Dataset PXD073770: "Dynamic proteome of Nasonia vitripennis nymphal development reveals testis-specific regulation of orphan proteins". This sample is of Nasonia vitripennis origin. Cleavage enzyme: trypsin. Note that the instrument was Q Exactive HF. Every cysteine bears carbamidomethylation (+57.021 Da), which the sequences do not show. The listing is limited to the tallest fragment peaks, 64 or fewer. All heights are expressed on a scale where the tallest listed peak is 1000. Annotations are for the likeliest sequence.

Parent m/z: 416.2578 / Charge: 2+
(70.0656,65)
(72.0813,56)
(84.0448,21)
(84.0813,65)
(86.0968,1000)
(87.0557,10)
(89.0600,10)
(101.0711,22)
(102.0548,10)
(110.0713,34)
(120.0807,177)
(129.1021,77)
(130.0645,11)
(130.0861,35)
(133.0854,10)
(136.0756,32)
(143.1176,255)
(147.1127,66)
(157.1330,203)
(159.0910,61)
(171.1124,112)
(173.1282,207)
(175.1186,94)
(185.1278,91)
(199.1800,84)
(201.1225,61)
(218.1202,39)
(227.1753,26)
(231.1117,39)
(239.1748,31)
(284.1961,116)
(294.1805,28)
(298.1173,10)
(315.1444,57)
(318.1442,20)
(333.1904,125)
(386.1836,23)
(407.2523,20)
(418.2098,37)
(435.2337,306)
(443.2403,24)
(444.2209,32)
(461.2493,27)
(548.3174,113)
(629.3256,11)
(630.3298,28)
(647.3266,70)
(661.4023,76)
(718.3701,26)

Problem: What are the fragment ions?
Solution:
175.1186 → y1 +R
435.2337 → y3 +PY
548.3174 → y4 +L
661.4023 → y5 +L
171.1124 → b2 +GL
284.1961 → b3 +L
418.2098 → y3-NH3
143.1176 → a2
407.2523 → precursor-H2O++
199.1800 → int. LL-CO
227.1753 → int. LL
70.0656 → P immonium
86.0968 → L/I immonium
136.0756 → Y immonium

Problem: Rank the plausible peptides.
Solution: GLLLPYR [probable]

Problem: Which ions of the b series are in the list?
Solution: b2 and b3.

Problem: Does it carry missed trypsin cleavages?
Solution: Missed sites: 0.

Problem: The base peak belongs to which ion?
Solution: The identity of the m/z 86.0968 peak is L/I immonium: the immonium ion of leucine or isoleucine.

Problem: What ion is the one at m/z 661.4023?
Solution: The ion at m/z 661.4023 is y5, corresponding to the last 5 residues (LLPYR), charge 1+.